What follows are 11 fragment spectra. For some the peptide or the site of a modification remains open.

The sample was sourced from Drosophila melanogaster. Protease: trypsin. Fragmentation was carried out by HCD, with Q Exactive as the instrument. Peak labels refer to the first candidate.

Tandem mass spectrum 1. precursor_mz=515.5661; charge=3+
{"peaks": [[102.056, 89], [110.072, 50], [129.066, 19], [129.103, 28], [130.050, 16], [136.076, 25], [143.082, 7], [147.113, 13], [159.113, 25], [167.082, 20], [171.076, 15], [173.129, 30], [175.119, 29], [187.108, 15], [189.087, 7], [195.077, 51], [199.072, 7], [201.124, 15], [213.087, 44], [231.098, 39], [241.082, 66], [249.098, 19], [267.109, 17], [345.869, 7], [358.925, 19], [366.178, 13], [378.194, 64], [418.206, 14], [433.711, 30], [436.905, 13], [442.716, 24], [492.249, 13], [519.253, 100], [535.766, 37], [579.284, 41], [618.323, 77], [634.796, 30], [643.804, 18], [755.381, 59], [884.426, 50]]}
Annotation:
* 175.119 = y(1) +R
* 418.206 = y(3) +NE
* 519.253 = y(4) +T
* 618.323 = y(5) +V
* 755.381 = y(6) +H
* 378.194 = y(6) 2+
* 884.426 = y(7) +E
* 442.716 = y(7) 2+
* 492.249 = y(8) 2+ +V
* 535.766 = y(9) 2+ +S
* 579.284 = y(10) 2+ +S
* 643.804 = y(11) 2+ +E
* 433.711 = y(7)-H2O 2+
* 634.796 = y(11)-H2O 2+
* 241.082 = b(2)-H2O
* 102.056 = a(1)
* 231.098 = a(2)
* 159.113 = internal-SV-CO
* 173.129 = internal-VT-CO
* 187.108 = internal-SV
* 201.124 = internal-VT
* 249.098 = internal-EH-H2O
* 267.109 = internal-EH
* 366.178 = internal-VEH
* 110.072 = Imm-H
Leading candidate: EEESSVEHVTNER (0.99)
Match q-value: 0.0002

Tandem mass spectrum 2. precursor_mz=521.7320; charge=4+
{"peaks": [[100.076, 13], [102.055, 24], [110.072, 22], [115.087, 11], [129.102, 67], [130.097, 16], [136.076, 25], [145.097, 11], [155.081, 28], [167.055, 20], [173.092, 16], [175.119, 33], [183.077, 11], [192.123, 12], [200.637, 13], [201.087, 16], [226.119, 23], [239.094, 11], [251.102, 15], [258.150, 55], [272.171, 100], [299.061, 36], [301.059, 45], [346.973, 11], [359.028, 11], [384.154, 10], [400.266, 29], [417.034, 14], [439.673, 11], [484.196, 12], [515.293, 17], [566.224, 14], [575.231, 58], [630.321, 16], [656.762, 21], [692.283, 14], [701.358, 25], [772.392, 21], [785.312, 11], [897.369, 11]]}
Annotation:
* 175.119 = y(1) +R
* 272.171 = y(2) +P
* 400.266 = y(3) +K
* 200.637 = y(3) 2+
* 515.293 = y(4) +D
* 258.150 = y(4) 2+
* 630.321 = y(5) +D
* 701.358 = y(6) +A
* 772.392 = y(7) +A
* 201.087 = b(2) +EA
* 897.369 = b(8)
* 575.231 = b(10) 2+ +HD
* 656.762 = b(11) 2+ +Y
* 692.283 = b(12) 2+ +A
* 785.312 = b(14) 2+ +AD
* 192.123 = y(3)-NH3 2+
* 183.077 = b(2)-H2O
* 566.224 = b(10)-H2O 2+
* 102.055 = a(1)
* 173.092 = a(2)
* 110.072 = Imm-H
* 136.076 = Imm-Y
Leading candidate: EAAEED(-18.01)RNHDYAADDKPR (0.40); EAAEEDRNHD(-18.01)YAADDKPR (0.35)

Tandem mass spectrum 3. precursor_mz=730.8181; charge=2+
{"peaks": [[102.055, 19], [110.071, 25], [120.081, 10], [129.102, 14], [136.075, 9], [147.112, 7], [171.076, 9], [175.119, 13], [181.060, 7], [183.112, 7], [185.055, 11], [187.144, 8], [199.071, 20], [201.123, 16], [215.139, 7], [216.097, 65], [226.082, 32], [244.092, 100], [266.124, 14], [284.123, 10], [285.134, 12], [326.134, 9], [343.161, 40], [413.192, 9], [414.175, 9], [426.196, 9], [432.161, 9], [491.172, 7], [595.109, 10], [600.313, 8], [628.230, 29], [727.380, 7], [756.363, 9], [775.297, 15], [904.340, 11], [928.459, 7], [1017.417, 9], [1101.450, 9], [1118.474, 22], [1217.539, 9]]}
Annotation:
* 491.172 = y(4)
* 628.230 = y(5) +H
* 775.297 = y(6) +F
* 904.340 = y(7) +E
* 1017.417 = y(8) +L
* 1118.474 = y(9) +T
* 1217.539 = y(10) +V
* 244.092 = b(2) +NE
* 343.161 = b(3) +V
* 1101.450 = y(9)-NH3
* 226.082 = b(2)-H2O
* 326.134 = b(3)-NH3
* 426.196 = b(4)-H2O
* 216.097 = a(2)
* 183.112 = internal-VT-H2O
* 187.144 = internal-TL-CO
* 201.123 = internal-VT
* 215.139 = internal-TL
* 266.124 = internal-HQ
* 285.134 = internal-FH
* 413.192 = internal-FHQ
* 414.175 = internal-EFH
* 102.055 = Imm-E
* 110.071 = Imm-H
* 120.081 = Imm-F
Leading candidate: NEVTLEFHQNDD (0.99)
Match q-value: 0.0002

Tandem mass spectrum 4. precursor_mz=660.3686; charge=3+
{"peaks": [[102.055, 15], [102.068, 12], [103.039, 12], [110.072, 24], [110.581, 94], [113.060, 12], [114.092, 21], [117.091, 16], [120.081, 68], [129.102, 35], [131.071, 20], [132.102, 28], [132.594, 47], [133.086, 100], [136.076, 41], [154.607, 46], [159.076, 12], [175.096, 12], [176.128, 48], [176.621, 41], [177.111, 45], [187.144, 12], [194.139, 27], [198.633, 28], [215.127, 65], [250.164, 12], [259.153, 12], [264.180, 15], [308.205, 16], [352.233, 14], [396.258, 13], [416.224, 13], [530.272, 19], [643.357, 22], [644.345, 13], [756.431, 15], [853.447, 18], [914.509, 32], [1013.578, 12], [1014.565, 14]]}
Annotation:
* 416.224 = y(4)
* 530.272 = y(5) +N
* 643.357 = y(6) +I
* 756.431 = y(7) +I
* 914.509 = y(9) +SA
* 1013.578 = y(10) +V
* 159.076 = b(2) +TG
* 853.447 = b(8)
* 102.055 = Imm-E
Leading candidate: TGENPLQILVSAIINSGPR (0.90)
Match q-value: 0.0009

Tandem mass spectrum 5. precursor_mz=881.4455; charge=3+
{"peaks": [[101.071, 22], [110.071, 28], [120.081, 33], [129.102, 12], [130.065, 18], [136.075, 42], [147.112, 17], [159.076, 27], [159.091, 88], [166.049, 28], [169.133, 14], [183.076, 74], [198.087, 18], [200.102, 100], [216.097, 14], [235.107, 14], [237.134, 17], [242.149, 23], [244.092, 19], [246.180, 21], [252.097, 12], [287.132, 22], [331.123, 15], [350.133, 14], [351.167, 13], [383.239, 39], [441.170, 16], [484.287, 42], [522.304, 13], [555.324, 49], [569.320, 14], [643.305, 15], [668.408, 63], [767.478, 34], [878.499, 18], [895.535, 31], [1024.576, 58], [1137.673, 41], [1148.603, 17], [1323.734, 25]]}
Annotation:
* 147.112 = y(1) +K
* 246.180 = y(2) +V
* 383.239 = y(3) +H
* 484.287 = y(4) +T
* 555.324 = y(5) +A
* 668.408 = y(6) +L
* 767.478 = y(7) +V
* 895.535 = y(8) +Q
* 1024.576 = y(9) +E
* 1323.734 = y(11) +WL
* 200.102 = b(2) +AQ
* 287.132 = b(3) +S
* 643.305 = b(7)
* 129.102 = y(1)-H2O
* 878.499 = y(8)-NH3
* 183.076 = b(2)-NH3
* 441.170 = b(5)-H2O
* 159.076 = internal-AS
* 198.087 = internal-QS-H2O
* 216.097 = internal-QS
* 235.107 = internal-SF
* 237.134 = internal-HV
* 242.149 = internal-LQ
* 244.092 = internal-DQ
* 331.123 = internal-SGN(+0.98)A
* 350.133 = internal-SFD
* 101.071 = Imm-Q
* 110.071 = Imm-H
* 120.081 = Imm-F
* 159.091 = Imm-W
Leading candidate: AQSGN(+0.98)ALQASFDQWLEQVLATHVK (0.95)

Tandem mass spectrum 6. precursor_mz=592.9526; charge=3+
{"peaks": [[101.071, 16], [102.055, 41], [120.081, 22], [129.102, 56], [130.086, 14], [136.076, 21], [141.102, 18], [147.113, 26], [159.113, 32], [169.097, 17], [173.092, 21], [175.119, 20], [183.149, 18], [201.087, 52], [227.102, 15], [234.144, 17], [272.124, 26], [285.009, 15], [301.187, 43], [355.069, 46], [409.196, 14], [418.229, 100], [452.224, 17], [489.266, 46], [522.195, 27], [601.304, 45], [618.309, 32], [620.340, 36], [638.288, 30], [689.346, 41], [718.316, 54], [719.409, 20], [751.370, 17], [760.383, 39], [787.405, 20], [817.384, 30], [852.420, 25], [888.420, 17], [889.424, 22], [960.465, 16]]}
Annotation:
* 147.113 = y(1) +K
* 234.144 = y(2) +S
* 418.229 = y(4) +PS
* 489.266 = y(5) +A
* 618.309 = y(6) +E
* 689.346 = y(7) +A
* 760.383 = y(8) +A
* 889.424 = y(9) +E
* 960.465 = y(10) +A
* 522.195 = b(4)
* 718.316 = b(6) +PV
* 817.384 = b(7) +V
* 409.196 = b(7) 2+
* 888.420 = b(8) +A
* 129.102 = y(1)-H2O
* 130.086 = y(1)-NH3
* 620.340 = b(6)-H3PO4
* 719.409 = b(7)-H3PO4
* 141.102 = internal-AP-CO
* 169.097 = internal-AP
* 173.092 = internal-AE-CO
* 201.087 = internal-AE
* 227.102 = internal-PE
* 272.124 = internal-AEA
* 102.055 = Imm-E
Leading candidate: KS(+79.97)PEPVVAEAAEAPSSK (0.95)
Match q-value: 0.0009

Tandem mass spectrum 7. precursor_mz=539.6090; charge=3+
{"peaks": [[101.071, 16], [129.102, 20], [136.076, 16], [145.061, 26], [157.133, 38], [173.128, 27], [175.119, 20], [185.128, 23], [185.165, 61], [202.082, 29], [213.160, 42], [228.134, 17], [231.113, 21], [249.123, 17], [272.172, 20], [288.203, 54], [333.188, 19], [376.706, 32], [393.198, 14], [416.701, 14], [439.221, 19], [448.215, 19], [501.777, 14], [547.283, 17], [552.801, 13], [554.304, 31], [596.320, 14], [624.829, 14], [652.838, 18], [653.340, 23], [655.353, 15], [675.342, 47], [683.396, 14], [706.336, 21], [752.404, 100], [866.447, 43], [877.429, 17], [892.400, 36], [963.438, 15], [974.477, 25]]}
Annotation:
* 877.429 = y(8)
* 439.221 = y(8) 2+
* 974.477 = y(9) +P
* 129.102 = y(1)-H2O
* 173.128 = a(2)
Leading candidate: ISNLTNPEATDKEGK (0.50)

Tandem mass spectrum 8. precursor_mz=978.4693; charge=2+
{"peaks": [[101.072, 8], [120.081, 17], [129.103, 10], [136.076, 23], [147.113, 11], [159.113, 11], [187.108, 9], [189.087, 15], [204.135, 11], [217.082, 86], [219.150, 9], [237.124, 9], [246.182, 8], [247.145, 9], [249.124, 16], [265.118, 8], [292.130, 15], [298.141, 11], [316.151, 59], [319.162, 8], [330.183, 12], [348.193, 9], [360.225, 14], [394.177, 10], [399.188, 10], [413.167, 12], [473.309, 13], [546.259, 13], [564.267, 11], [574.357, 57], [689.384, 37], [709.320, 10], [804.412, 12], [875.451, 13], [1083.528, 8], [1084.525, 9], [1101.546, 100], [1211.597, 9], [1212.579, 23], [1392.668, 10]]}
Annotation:
* 147.113 = y(1) +K
* 246.182 = y(2) +V
* 360.225 = y(3) +N
* 473.309 = y(4) +L
* 574.357 = y(5) +T
* 689.384 = y(6) +N(+0.98)
* 804.412 = y(7) +D
* 875.451 = y(8) +A
* 1101.546 = y(10) +PE
* 1392.668 = y(12) +YQ
* 217.082 = b(2) +SE
* 316.151 = b(3) +V
* 564.267 = b(5) +FT
* 129.103 = y(1)-H2O
* 1083.528 = y(10)-H2O
* 1084.525 = y(10)-NH3
* 1211.597 = y(11)-H2O
* 1212.579 = y(11)-NH3
* 298.141 = b(3)-H2O
* 546.259 = b(5)-H2O
* 709.320 = b(6)-H2O
* 189.087 = a(2)
* 219.150 = internal-VF-CO
* 237.124 = internal-TY-CO
* 247.145 = internal-VF
* 249.124 = internal-FT
* 265.118 = internal-TY
* 292.130 = internal-YQ
* 330.183 = internal-VFT-H2O
* 348.193 = internal-VFT
* 413.167 = internal-PEAD
* 101.072 = Imm-Q
* 120.081 = Imm-F
* 136.076 = Imm-Y
Leading candidate: SEVFTYQPEADN(+0.98)TLNVK (0.99)
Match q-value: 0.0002

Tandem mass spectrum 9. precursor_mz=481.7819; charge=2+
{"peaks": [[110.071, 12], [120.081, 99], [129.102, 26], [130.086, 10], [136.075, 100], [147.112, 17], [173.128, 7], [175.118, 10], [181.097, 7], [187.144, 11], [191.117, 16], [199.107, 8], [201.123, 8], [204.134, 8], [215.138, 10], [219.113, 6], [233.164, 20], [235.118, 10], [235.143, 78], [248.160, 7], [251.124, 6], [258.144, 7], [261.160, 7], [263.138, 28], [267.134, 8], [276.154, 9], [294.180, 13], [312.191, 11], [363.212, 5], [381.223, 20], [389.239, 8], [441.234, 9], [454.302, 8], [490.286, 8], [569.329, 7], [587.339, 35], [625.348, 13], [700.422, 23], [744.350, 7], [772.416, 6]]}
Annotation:
* 147.112 = y(1) +K
* 276.154 = y(2) +E
* 389.239 = y(3) +I
* 490.286 = y(4) +T
* 587.339 = y(5) +P
* 700.422 = y(6) +L
* 263.138 = b(2) +YV
* 129.102 = y(1)-H2O
* 130.086 = y(1)-NH3
* 258.144 = y(2)-H2O
* 569.329 = y(5)-H2O
* 235.143 = a(2)
* 181.097 = internal-PT-H2O
* 187.144 = internal-TI-CO
* 199.107 = internal-PT
* 215.138 = internal-TI
* 294.180 = internal-LPT-H2O
* 312.191 = internal-LPT
* 441.234 = internal-PTIE
* 136.075 = Imm-Y
Leading candidate: YVLPTIEK (0.99)
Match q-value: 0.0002

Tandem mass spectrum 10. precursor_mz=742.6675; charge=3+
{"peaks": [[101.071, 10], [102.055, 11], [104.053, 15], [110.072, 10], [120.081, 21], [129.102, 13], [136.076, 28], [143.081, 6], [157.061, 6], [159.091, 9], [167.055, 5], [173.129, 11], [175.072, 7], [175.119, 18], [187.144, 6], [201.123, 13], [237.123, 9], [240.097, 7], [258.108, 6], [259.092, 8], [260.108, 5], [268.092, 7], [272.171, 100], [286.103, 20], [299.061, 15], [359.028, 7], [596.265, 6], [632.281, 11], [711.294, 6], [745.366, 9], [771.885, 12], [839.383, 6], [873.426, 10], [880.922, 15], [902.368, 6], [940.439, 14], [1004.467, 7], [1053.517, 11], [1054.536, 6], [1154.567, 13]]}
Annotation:
* 175.119 = y(1) +R
* 272.171 = y(2) +P
* 632.281 = y(5) +MND
* 745.366 = y(6) +L
* 873.426 = y(7) +Q
* 1004.467 = y(8) +M
* 286.103 = b(3)-CH4SO
* 101.071 = Imm-Q
* 102.055 = Imm-E
* 104.053 = Imm-M
Leading candidate: SM(+15.99)DSVQSIEEVMQLMNDPR with an M+1 precursor (0.80); SMDSVQSIEEVM(+15.99)QLMNDPR with an M+1 precursor (0.05)

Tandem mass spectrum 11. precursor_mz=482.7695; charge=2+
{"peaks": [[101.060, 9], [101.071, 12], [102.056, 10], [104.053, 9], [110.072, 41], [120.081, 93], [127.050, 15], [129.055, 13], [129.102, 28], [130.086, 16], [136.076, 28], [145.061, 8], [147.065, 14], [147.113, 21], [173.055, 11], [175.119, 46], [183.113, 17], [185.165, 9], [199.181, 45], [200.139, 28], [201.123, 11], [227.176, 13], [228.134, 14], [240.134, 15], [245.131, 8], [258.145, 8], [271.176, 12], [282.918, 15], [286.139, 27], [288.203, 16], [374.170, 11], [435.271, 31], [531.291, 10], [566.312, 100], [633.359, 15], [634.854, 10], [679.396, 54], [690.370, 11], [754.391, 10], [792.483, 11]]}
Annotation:
* 175.119 = y(1) +R
* 288.203 = y(2) +L
* 435.271 = y(3) +F
* 566.312 = y(4) +M
* 679.396 = y(5) +L
* 792.483 = y(6) +L
* 173.055 = b(2) +GD
* 286.139 = b(3) +L
* 271.176 = y(2)-NH3
* 145.061 = a(2)
* 258.145 = a(3)
* 199.181 = internal-LL-CO
* 227.176 = internal-LL
* 245.131 = internal-LM
* 104.053 = Imm-M
* 120.081 = Imm-F
Leading candidate: GDLLMFLR (0.99)
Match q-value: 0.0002